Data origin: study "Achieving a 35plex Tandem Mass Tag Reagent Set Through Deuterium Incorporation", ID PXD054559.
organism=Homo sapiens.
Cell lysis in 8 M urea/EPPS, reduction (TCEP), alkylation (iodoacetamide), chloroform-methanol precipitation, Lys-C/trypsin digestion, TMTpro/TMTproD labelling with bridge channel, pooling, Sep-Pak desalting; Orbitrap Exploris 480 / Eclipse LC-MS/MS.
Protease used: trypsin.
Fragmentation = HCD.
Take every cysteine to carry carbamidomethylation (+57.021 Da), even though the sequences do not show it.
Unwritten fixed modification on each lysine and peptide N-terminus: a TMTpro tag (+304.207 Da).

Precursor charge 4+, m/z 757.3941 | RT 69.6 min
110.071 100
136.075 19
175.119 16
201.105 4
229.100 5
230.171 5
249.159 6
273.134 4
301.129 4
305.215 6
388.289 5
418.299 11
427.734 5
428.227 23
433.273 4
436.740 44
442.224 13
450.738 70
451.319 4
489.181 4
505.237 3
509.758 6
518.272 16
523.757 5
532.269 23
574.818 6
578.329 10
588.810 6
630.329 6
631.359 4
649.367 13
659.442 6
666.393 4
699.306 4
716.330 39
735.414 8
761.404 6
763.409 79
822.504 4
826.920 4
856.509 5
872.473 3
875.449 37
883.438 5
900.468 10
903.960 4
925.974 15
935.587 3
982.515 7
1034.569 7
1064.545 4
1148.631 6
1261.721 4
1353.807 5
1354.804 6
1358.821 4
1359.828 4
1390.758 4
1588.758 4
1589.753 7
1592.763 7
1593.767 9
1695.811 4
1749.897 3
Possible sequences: {"ICANHYITPMMELKPNAGSDR": "high"}
Elemental formula: C118[13C]14H214N32[15N]4O38S3; Calculated mass: 3025.5433 Da; Backbone bonds with an ion: 16 of 20; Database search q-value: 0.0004; Source protein: Ran-specific GTPase-activating protein (RANBP1, P43487); Neutral mass: 3025.547 Da; Order not fixed by the main ion series: P15-N16, A17-D20
Explained peaks: 175.12 is y1; 505.24 is y5; 716.33 is y7; 1148.63 is y8; 574.82 is y8++; 1261.72 is y9; 631.36 is y9++; 1390.76 is y10; 761.40 is y11++; 826.92 is y12++; 1749.90 is y13; 875.45 is y13++; 925.97 is y14++; 982.52 is y15++; 418.30 is b1; 578.33 is b2; 649.37 is b3; 763.41 is b4; 900.47 is b5; 450.74 is b5++; 532.27 is b6++; 588.81 is b7++; 699.31 is y7-NH3; 442.22 is b5-NH3++; 523.76 is b6-NH3++; 630.33 is b8-H2O++; 735.41 is a4; 872.47 is a5; 201.11 is int PM-CO; 229.10 is int PM; 273.13 is int HY-CO; 301.13 is int HY; 489.18 is int PMME; 1034.57 is int PMMELK; 110.07 is immonium H; 136.08 is immonium Y; 305.22 is tag ion